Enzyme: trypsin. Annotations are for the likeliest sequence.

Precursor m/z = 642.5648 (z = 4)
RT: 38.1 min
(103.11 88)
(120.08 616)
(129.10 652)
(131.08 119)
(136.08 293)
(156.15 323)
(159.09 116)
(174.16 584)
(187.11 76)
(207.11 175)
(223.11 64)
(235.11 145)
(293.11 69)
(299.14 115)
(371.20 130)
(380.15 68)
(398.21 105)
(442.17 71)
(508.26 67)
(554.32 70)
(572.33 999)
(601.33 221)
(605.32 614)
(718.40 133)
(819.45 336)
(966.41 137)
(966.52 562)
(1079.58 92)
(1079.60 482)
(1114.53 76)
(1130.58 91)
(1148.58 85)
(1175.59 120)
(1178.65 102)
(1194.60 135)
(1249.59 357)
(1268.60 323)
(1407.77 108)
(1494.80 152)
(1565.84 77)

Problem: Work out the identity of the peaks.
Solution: 371.20 -> y3 +HSK | 508.26 -> y4 +H | 605.32 -> y5 +P | 718.40 -> y6 +L | 819.45 -> y7 +T | 966.52 -> y8 +F | 1079.60 -> y9 +I | 1178.65 -> y10 +V | 1407.77 -> y13 +GAT | 1494.80 -> y14 +S | 1565.84 -> y15 +A | 235.11 -> b2 +FS | 129.10 -> y1-H2O | 207.11 -> a2 | 293.11 -> YE internal | 120.08 -> immonium F | 136.08 -> immonium Y

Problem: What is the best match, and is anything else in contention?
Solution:
1. FSYETEGTSASGATVIFTLPHHSK: very strong, 99%